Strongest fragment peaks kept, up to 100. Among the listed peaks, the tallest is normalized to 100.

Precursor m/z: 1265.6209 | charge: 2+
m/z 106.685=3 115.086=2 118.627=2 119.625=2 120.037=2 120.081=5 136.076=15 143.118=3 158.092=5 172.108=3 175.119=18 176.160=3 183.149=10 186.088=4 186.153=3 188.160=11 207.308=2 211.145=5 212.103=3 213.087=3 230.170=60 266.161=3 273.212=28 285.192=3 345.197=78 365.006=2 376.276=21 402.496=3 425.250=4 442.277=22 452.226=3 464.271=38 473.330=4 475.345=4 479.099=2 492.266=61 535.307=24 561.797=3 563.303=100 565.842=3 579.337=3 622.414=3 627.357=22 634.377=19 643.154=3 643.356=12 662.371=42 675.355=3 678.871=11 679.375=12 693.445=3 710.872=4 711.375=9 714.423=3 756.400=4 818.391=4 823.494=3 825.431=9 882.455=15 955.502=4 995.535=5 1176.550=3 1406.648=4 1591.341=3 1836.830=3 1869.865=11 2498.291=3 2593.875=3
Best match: [TMT6plex]-DFAVYGLETEYQEEGQPLGR [99%]
Elemental formula: C110[13C]4H169N26[15N]O38; Share of listed intensity explained: 72%; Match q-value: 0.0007; Species: Mus musculus; Order not fixed by the main ion series: T9-E13, G15-Q16, P17-G19
Marked peaks: y1 at 175.119, y4 at 442.277, y6 at 627.357, y7 at 756.400, y12 at 1406.648, b1 at 345.197, b2 at 492.266, b3 at 563.303, b4 at 662.371, b5 at 825.431, b6 at 882.455, b7 at 995.535, y1-NH3 at 158.092, y4-NH3 at 425.250, a2 at 464.271, a3 at 535.307, a4 at 634.377, internal PL-CO at 183.149, internal GQ at 186.088, internal PL at 211.145, Imm-F at 120.081, Imm-Y at 136.076, cleaved tag at 230.170

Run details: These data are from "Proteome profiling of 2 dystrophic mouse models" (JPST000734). Biological source: Mus musculus. The sample: strain: C57BL/6 background; material: tibialis anterior muscle; health: mixed: healthy and Duchenne muscular dystrophy models; time: 80 weeks of age; multiplexed genotypes: wild type, mdx, mdx52 (3 mice each); fraction: IEF fraction 07. Protease: trypsin. The peptide ions were fragmented by HCD; the mass spectrometer was Q Exactive.